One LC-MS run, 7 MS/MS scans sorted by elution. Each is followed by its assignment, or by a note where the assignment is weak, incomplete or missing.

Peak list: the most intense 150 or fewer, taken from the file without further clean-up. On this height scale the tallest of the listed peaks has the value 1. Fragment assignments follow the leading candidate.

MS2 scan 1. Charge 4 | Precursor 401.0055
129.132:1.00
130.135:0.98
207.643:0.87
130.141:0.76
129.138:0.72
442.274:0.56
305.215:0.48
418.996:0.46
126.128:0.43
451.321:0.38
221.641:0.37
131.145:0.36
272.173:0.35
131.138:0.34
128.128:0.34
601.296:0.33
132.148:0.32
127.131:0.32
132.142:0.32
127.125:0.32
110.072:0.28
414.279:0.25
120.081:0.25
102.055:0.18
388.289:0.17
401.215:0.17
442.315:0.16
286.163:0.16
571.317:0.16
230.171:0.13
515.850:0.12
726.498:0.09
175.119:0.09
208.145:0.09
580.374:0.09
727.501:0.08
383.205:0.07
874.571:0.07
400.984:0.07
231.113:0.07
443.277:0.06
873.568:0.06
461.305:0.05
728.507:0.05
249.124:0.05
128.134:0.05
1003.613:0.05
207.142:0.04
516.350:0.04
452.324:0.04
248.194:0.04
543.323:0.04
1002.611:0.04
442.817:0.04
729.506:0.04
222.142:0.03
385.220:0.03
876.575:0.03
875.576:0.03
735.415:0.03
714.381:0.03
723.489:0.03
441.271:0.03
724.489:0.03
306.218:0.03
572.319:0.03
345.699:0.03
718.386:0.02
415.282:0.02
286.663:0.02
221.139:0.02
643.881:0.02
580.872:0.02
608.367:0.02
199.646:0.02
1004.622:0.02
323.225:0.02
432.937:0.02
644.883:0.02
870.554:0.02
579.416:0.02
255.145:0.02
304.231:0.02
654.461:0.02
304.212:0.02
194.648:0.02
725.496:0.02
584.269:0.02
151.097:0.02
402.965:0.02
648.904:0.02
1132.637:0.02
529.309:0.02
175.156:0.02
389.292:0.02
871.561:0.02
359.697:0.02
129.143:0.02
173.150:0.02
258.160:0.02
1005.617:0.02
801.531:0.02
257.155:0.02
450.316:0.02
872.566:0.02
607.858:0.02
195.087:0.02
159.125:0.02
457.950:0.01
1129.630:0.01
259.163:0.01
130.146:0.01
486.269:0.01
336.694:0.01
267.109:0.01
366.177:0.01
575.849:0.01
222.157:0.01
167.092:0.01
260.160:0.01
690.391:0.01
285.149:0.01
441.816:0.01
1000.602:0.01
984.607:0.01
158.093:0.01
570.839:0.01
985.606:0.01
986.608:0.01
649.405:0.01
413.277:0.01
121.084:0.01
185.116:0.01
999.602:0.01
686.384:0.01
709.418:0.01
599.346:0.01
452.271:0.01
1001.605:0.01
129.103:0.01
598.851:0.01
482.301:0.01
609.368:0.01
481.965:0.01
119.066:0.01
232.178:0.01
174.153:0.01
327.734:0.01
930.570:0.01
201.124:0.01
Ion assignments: y1+ +R at 175.12, y2+ +P at 272.17, y3++ +P at 185.12, b1+ +[+304.2071]-H at 442.27, b1++ at 221.64, b2+ +K[+304.2071] at 874.57, y1-NH3+ at 158.09, y2-NH3+ at 255.15, y6-NH3+ at 709.42, a1+ at 414.28, Imm-H at 110.07, whole tag at 305.22, reporter ion at 126.13, reporter ion at 127.13, reporter ion at 127.13, reporter ion at 128.13, reporter ion at 128.13, reporter ion at 129.13, reporter ion at 129.14, reporter ion at 129.14, reporter ion at 130.14, reporter ion at 130.14, reporter ion at 130.15, reporter ion at 131.14, reporter ion at 131.15, reporter ion at 132.14, reporter ion at 132.15, b1++ iso1 at 222.14, whole tag iso1 at 306.22, a1+ iso1 at 415.28, b1+ iso1 at 443.28, b2+ iso1 at 875.58, b2+ iso2 at 876.58
What it could be:
#1 [+304.2071]-HK[+304.2071]IMLPPR as its M+1 isotope | 0.95

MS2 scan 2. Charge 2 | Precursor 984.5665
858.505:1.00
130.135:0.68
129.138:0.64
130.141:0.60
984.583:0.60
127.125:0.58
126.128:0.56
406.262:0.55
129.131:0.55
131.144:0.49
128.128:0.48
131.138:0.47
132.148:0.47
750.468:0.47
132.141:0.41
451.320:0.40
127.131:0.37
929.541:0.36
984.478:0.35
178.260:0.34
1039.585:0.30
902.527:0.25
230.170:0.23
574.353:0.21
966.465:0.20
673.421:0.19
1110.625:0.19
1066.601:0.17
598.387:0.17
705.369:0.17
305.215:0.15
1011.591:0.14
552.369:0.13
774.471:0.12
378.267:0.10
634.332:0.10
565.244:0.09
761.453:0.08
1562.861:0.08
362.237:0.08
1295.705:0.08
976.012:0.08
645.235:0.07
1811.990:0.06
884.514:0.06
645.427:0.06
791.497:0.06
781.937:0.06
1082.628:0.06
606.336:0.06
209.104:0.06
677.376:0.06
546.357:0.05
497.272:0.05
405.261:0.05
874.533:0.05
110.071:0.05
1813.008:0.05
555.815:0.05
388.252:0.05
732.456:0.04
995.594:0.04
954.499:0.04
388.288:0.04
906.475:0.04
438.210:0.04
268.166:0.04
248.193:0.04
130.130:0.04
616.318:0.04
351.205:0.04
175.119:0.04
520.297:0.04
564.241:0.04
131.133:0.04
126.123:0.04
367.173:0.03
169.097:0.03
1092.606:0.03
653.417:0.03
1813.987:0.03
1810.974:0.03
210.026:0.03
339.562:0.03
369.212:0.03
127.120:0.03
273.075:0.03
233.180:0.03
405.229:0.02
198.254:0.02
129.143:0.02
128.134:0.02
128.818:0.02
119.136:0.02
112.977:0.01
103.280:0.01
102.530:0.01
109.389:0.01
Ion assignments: y1+ +K[+304.2071] at 451.32, y2+ +F at 598.39, y3+ +Y at 761.45, y4+ +P at 858.51, y5+ +A at 929.54, y6+ +H at 1066.60, y8+ +TQ at 1295.71, y11+ +PAV at 1562.86, y11++ at 781.94, b1+ +[+304.2071]-T at 406.26, b3+ +PA at 574.35, b4+ +V at 673.42, b5+ +T at 774.47, b6+ +Q at 902.53, b7+ +H at 1039.59, b7++ at 520.30, b8+ +A at 1110.63, b8++ at 555.82, b6-H2O+ at 884.51, b8-H2O+ at 1092.61, a1+ at 378.27, a3+ at 546.36, a4+ at 645.43, a6+ at 874.53, a7+ at 1011.59, a8+ at 1082.63, int(PA) at 169.10, int(HA) at 209.10, int(PAV) at 268.17, int(TQH) at 367.17, int(PAVT) at 369.21, int(TQHA) at 438.21, int(PAVTQ) at 497.27, int(PAVTQH) at 634.33, Imm-H at 110.07, whole tag at 305.22, reporter ion at 126.12, reporter ion at 126.13, reporter ion at 127.12, reporter ion at 127.13, reporter ion at 127.13, reporter ion at 128.13, reporter ion at 128.13, reporter ion at 129.13, reporter ion at 129.14, reporter ion at 129.14, reporter ion at 130.13, reporter ion at 130.14, reporter ion at 130.14, reporter ion at 131.13, reporter ion at 131.14, reporter ion at 131.14, reporter ion at 132.14, reporter ion at 132.15
What it could be:
#1 [+304.2071]-TPAVTQHAPYFK[+304.2071] | 0.99

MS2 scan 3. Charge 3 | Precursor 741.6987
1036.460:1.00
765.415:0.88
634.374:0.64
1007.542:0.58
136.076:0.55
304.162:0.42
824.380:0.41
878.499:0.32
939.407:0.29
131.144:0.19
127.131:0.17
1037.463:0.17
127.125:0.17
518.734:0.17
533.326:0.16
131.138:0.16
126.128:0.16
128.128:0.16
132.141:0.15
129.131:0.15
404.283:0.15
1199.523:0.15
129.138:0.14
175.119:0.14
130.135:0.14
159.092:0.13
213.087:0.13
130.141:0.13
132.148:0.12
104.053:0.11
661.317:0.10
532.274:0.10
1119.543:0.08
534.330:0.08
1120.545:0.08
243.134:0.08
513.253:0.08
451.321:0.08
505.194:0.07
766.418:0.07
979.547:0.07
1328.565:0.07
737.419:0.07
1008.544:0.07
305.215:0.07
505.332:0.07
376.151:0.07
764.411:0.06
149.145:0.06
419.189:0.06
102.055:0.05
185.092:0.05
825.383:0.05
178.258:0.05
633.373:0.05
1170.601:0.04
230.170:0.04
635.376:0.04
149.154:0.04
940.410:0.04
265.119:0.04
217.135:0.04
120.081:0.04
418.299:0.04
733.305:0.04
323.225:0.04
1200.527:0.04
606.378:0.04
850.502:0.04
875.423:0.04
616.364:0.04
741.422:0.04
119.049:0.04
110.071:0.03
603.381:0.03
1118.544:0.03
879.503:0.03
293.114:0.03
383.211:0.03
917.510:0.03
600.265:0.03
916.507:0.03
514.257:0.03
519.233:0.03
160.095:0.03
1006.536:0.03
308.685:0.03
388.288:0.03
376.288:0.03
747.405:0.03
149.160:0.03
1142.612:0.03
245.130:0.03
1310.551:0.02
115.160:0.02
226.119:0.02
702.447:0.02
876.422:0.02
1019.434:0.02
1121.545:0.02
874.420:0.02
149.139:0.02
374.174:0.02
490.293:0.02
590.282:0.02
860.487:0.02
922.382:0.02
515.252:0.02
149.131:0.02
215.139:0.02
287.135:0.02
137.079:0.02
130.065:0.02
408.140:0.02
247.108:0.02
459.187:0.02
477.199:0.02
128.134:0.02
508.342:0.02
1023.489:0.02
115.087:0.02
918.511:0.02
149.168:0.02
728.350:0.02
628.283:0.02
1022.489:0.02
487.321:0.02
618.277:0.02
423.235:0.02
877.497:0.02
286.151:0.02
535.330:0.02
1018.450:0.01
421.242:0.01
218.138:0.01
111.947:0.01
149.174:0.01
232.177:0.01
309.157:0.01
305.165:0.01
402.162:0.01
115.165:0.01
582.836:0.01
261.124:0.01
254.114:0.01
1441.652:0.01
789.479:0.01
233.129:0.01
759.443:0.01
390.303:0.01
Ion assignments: y1+ +R at 175.12, y2+ +E at 304.16, y3+ +D at 419.19, y4+ +L at 532.27, y5+ +E at 661.32, y6+ +Y at 824.38, y7+ +D at 939.41, y8+ +P at 1036.46, y8++ at 518.73, y9+ +Y at 1199.52, y9++ at 600.27, y10+ +E at 1328.57, y11+ +L at 1441.65, b1+ +[+304.2071]-V at 404.28, b2+ +T at 505.33, b3+ +E at 634.37, y2-H2O+ at 286.15, y2-NH3+ at 287.14, y3-NH3+ at 402.16, y4-NH3+ at 515.25, y7-NH3+ at 922.38, y8-H2O+ at 1018.45, y8-NH3+ at 1019.43, y10-H2O+ at 1310.55, b2-H2O+ at 487.32, b3-H2O+ at 616.36, a1+ at 376.29, a3+ at 606.38, int(PD-CO) at 185.09, int(PD) at 213.09, int(LE-CO) at 215.14, int(YP-CO) at 233.13, int(LE) at 243.13, int(YP) at 261.12, int(EY-CO) at 265.12, int(EY) at 293.11, int(YPD) at 376.15, int(DYE) at 408.14, int(EYPD) at 505.19, int(PDYEL) at 618.28, int(PDYELD) at 733.31, Imm-E at 102.06, Imm-M at 104.05, Imm-Y at 136.08, whole tag at 305.22, reporter ion at 126.13, reporter ion at 127.13, reporter ion at 127.13, reporter ion at 128.13, reporter ion at 128.13, reporter ion at 129.13, reporter ion at 129.14, reporter ion at 130.14, reporter ion at 130.14, reporter ion at 131.14, reporter ion at 131.14, reporter ion at 132.14, reporter ion at 132.15, Imm-Y iso1 at 137.08, y2+ iso1 at 305.17, y8++ iso1 at 519.23, b3+ iso1 at 635.38, y6+ iso1 at 825.38, y7+ iso1 at 940.41, y8+ iso1 at 1037.46, y9+ iso1 at 1200.53
What it could be:
#1 [+304.2071]-VTEM[+15.9949]LEYPDYELDER as its M+1 isotope | 0.90

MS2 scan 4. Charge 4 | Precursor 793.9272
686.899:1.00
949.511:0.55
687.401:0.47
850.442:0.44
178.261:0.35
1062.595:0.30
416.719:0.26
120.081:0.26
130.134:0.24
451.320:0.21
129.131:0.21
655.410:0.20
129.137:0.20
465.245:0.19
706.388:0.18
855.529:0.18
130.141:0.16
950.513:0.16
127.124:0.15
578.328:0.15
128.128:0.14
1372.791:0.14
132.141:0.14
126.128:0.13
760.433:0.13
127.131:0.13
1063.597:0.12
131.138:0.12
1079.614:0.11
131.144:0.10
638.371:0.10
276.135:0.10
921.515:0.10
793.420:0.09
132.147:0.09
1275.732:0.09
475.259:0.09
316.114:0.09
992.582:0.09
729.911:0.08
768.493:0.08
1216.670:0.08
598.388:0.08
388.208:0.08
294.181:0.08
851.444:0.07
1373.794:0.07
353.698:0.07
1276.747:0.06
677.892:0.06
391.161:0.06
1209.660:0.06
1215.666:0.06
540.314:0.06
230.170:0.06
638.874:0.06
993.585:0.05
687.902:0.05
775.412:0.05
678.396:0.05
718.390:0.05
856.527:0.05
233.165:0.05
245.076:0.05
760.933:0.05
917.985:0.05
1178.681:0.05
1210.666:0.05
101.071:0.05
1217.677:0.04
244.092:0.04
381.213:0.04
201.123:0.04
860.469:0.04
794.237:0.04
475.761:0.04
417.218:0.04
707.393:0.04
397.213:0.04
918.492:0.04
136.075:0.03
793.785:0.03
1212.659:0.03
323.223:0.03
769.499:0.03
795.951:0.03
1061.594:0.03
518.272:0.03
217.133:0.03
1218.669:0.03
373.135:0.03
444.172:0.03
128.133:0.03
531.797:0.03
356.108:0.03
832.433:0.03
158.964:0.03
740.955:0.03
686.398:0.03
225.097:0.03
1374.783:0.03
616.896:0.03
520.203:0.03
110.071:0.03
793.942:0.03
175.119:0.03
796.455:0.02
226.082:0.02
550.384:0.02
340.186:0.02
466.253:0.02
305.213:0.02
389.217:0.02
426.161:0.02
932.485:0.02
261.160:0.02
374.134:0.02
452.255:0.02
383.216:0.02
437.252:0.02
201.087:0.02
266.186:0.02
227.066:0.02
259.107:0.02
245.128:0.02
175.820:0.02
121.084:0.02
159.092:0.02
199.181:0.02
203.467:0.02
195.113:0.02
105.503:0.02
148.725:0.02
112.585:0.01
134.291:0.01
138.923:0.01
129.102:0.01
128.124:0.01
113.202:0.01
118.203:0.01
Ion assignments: y1+ +K[+304.2071] at 451.32, y2+ +F at 598.39, y3+ +G at 655.41, y4+ +L at 768.49, y5+ +S at 855.53, y6+ +H at 992.58, y7+ +S at 1079.61, y7++ at 540.31, y8+ +V at 1178.68, y9+ +P at 1275.73, y9++ at 638.37, y10+ +P at 1372.79, y10++ at 686.90, y11++ +F at 760.43, y12++ +A at 795.95, y13++ +E at 860.47, y14++ +D at 917.99, b1+ +[+304.2071]-C[+57.0215] at 465.25, b2+ +L at 578.33, b3+ +Q at 706.39, b5+ +SG at 850.44, b6+ +V at 949.51, b7+ +L at 1062.60, b8+ +F at 1209.66, y7-NH3++ at 531.80, y10-H2O++ at 677.89, b4-H2O+ at 775.41, b5-H2O+ at 832.43, b6-NH3+ at 932.49, a1+ at 437.25, a6+ at 921.52, int(PP) at 195.11, int(EA) at 201.09, int(SL) at 201.12, int(FP-CO) at 217.13, int(SH) at 225.10, int(DE-H2O) at 227.07, int(LF-CO) at 233.17, int(QD) at 244.09, int(DE) at 245.08, int(FP) at 245.13, int(LF) at 261.16, int(FQ) at 276.14, int(PPV) at 294.18, int(DEA) at 316.11, int(QDE) at 373.14, int(PPVS) at 381.21, int(LFQ) at 389.22, int(FQD) at 391.16, int(QDEA) at 444.17, int(PPVSH) at 518.27, int(FQDE) at 520.20, Imm-Q at 101.07, Imm-H at 110.07, Imm-F at 120.08, whole tag at 305.21, reporter ion at 126.13, reporter ion at 127.12, reporter ion at 127.13, reporter ion at 128.12, reporter ion at 128.13, reporter ion at 128.13, reporter ion at 129.13, reporter ion at 129.14, reporter ion at 130.13, reporter ion at 130.14, reporter ion at 131.14, reporter ion at 131.14, reporter ion at 132.14, reporter ion at 132.15, Imm-F iso1 at 121.08, b1+ iso1 at 466.25, y9++ iso1 at 638.87, y10-H2O++ iso1 at 678.40, y10++ iso1 at 687.40, y10++ iso2 at 687.90, b3+ iso1 at 707.39, y11++ iso1 at 760.93, y4+ iso1 at 769.50, y12++ iso1 at 796.46, b5+ iso1 at 851.44, y5+ iso1 at 856.53, y14++ iso1 at 918.49, b6+ iso1 at 950.51, y6+ iso1 at 993.59, b7+ iso1 at 1063.60, b8+ iso1 at 1210.67, y10+ iso1 at 1373.79
What it could be:
#1 [+304.2071]-C[+57.0215]LQSGVLFQDEAFPPVSHSLGFK[+304.2071] as its M+1 isotope | 0.99

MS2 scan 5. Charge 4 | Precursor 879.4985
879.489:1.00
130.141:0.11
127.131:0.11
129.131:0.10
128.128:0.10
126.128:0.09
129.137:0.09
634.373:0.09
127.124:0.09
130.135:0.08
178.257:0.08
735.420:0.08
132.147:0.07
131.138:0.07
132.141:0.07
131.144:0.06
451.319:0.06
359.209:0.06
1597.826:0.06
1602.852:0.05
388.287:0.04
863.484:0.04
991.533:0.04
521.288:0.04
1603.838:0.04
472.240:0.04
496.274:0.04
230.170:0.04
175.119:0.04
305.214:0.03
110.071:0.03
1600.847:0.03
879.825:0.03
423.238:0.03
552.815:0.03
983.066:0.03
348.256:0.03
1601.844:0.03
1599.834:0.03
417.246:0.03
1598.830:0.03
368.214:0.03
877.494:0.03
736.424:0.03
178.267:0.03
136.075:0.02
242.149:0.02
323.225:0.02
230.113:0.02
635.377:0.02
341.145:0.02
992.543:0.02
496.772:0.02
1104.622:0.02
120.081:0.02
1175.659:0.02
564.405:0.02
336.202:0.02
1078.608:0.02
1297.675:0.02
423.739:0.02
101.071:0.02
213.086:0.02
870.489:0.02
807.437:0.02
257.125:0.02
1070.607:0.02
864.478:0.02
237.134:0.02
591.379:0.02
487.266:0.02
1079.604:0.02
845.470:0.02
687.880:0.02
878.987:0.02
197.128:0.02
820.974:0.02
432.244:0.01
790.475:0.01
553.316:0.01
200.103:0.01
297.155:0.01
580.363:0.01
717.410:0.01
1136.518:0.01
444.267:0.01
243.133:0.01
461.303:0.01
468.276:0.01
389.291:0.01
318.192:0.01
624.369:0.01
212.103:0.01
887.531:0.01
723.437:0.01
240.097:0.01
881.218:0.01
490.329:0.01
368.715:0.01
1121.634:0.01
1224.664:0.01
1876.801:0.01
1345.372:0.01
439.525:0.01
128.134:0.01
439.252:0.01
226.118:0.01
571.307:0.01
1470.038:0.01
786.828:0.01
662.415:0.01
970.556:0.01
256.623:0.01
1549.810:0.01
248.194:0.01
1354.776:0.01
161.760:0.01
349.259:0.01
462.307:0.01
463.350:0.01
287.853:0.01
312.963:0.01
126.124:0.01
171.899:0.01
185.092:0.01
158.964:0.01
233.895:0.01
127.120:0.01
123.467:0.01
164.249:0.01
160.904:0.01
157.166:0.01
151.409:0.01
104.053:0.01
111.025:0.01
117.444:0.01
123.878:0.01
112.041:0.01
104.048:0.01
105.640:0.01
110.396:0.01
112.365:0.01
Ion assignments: y1+ +R at 175.12, y3+ +LE at 417.25, b3+ +[+304.2071]-LTD at 634.37, b4+ +T at 735.42, b5+ +Q at 863.48, b6+ +Q at 991.53, b7+ +I at 1104.62, b4-H2O+ at 717.41, b5-H2O+ at 845.47, Imm-Q at 101.07, Imm-M at 104.05, whole tag at 305.21, reporter ion at 126.12, reporter ion at 126.13, reporter ion at 127.12, reporter ion at 127.12, reporter ion at 127.13, reporter ion at 128.13, reporter ion at 128.13, reporter ion at 129.13, reporter ion at 129.14, reporter ion at 130.14, reporter ion at 130.14, reporter ion at 131.14, reporter ion at 131.14, reporter ion at 132.14, reporter ion at 132.15, b3+ iso1 at 635.38, b4+ iso1 at 736.42, b6+ iso1 at 992.54
What it could be:
#1 [+304.2071]-LTDTQQIVNIDLM[+15.9949]LEISTPLGAVTPILER as its M+1 isotope | 0.65
#2 [+304.2071]-LTDTQQIVNIDLMLEISTPLGAVTP[+15.9949]ILER as its M+1 isotope | 0.10
#3 [+304.2071]-LTDTQQIVNIDLMLEISTP[+15.9949]LGAVTPILER as its M+1 isotope | 0.10

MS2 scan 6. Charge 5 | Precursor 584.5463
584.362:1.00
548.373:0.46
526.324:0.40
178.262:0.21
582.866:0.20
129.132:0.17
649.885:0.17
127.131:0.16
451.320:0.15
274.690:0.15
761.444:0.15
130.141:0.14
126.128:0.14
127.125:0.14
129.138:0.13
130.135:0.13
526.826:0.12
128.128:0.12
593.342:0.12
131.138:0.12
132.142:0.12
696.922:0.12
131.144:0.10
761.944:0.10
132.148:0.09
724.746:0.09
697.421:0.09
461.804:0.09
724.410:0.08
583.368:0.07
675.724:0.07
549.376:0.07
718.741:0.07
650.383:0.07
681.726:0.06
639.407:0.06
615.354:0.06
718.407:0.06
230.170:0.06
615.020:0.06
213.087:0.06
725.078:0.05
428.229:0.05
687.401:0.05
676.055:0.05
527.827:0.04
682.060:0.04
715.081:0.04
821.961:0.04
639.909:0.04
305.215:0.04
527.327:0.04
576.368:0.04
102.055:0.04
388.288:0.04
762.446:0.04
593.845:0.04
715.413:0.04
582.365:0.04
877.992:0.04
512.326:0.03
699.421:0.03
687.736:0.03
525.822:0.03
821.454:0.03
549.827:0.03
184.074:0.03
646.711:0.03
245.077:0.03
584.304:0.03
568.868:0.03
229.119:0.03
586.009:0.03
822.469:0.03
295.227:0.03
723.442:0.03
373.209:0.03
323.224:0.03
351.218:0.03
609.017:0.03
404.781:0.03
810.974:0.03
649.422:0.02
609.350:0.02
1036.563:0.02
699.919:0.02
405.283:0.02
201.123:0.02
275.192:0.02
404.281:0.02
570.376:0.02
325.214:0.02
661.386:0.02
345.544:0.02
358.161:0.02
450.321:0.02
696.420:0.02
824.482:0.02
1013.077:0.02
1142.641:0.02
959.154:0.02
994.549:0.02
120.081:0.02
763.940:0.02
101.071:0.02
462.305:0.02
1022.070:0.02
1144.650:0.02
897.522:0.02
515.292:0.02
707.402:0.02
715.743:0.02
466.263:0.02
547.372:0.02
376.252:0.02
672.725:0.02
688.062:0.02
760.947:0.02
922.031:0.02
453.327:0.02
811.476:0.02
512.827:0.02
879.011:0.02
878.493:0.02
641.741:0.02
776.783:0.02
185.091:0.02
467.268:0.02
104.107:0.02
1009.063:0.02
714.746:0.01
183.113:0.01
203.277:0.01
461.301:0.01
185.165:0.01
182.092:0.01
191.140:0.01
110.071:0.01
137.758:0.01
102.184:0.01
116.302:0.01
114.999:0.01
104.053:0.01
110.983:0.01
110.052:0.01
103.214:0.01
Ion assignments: no assignments
What it could be: no confident match

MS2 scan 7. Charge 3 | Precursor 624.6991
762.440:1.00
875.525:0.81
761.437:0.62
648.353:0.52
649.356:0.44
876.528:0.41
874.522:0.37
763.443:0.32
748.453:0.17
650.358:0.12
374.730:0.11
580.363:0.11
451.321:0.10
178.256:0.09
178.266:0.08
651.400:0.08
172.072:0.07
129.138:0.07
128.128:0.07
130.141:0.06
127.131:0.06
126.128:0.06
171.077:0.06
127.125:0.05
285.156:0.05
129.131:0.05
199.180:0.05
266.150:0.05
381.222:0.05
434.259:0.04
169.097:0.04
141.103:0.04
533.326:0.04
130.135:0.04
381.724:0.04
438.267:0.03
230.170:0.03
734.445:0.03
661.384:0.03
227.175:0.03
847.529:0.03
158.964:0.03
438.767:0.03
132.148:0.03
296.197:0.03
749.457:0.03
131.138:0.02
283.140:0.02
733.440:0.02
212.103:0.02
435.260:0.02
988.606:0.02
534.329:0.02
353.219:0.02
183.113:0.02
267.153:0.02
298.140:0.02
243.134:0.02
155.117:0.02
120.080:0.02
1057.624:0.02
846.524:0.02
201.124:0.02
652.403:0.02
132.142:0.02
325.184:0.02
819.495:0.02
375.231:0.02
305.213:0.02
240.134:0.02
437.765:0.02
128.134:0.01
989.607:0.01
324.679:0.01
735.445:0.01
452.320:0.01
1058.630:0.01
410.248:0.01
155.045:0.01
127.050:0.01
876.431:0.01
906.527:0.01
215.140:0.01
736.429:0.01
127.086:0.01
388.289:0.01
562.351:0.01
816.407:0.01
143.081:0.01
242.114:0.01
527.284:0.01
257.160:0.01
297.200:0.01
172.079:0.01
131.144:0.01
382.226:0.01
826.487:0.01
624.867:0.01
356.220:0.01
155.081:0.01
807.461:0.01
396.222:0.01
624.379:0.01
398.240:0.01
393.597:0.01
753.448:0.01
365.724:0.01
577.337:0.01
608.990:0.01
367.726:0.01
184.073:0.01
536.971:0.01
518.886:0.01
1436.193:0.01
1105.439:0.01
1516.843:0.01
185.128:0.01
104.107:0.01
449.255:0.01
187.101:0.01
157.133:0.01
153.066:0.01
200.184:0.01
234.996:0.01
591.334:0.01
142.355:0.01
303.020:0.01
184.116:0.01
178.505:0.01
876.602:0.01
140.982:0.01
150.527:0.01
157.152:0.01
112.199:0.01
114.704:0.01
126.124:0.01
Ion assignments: y1+ +K[+304.2071] at 451.32, y2+ +E at 580.36, y3+ +A at 651.40, y4+ +P at 748.45, y4++ at 374.73, y5+ +A at 819.50, y5++ at 410.25, y6+ +S at 906.53, b2+ +GN at 172.07, b3+ +L at 285.16, b4+ +L at 398.24, b5+ +E at 527.28, b7+ +LL at 753.45, y2-H2O+ at 562.35, y4-H2O++ at 365.72, b2-NH3+ at 155.05, b7-NH3+ at 736.43, b8-NH3+ at 807.46, a3+ at 257.16, whole tag at 305.21, reporter ion at 126.12, reporter ion at 126.13, reporter ion at 127.13, reporter ion at 127.13, reporter ion at 128.13, reporter ion at 128.13, reporter ion at 129.13, reporter ion at 129.14, reporter ion at 130.14, reporter ion at 130.14, reporter ion at 131.14, reporter ion at 131.14, reporter ion at 132.14, reporter ion at 132.15, y4++ iso1 at 375.23, y3+ iso1 at 652.40, y4+ iso1 at 749.46
What it could be:
#1 GNLLELLAAASAPAEK[+304.2071] | 0.99

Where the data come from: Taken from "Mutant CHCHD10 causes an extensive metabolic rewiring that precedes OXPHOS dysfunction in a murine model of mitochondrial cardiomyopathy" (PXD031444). Organism(s): Mus musculus. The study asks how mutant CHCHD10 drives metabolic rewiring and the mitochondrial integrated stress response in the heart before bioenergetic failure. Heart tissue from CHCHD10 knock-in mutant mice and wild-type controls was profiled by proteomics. The sample: material: heart. The proteins had been digested by trypsin. The instrument was Orbitrap Fusion Lumos, and the fragmentation method was HCD.